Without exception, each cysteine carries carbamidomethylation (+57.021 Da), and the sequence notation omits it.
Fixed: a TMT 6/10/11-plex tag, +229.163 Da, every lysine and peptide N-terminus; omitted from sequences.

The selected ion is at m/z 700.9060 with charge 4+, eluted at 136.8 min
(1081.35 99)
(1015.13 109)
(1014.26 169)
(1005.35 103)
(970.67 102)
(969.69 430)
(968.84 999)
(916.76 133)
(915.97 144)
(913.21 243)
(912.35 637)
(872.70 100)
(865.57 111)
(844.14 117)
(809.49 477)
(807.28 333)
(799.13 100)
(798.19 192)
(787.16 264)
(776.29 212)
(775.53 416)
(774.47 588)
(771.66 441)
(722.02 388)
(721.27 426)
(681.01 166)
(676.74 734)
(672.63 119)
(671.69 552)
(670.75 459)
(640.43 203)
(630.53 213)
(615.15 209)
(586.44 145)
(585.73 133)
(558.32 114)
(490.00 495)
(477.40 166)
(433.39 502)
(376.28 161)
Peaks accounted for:
y1	376.28
y2	477.40
y3	640.43
y5	865.57
y5(2+)	433.39
y6(2+)	490.00
y7(2+)	558.32
y8(2+)	615.15
y11(2+)	771.66
y12(2+)	807.28
y13(2+)	872.70
y14(2+)	915.97
y16(2+)	1014.26
y16(3+)	676.74
b6	774.47
b11(2+)	630.53
b12(2+)	681.01
b14(2+)	787.16
b16(2+)	912.35
b17(2+)	968.84
b19(2+)	1081.35
y12-H2O(2+)	798.19
y16-H2O(2+)	1005.35
Candidates, best first:
#1 VTTGSVPVSMATVIIHIPQYTK (prob. 99%)
Modified residues: only the fixed ones
Calculated mass: 2799.5974 Da
Intensity explained: 61%
Bonds covered: 13 of 21
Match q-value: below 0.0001
Protein's organism: Homo sapiens
Observed mass: 2799.595 Da
Order not shown by the fragments: V1-V6, P7-V8, V13-I14, P18-Q19

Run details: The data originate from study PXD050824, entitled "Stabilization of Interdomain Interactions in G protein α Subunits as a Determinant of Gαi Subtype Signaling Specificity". The sample was prepared from Homo sapiens. Peptides were generated by digestion with trypsin. Instrument: Orbitrap Fusion; fragmentation: CID. Fragment tolerance: 0.5 m/z.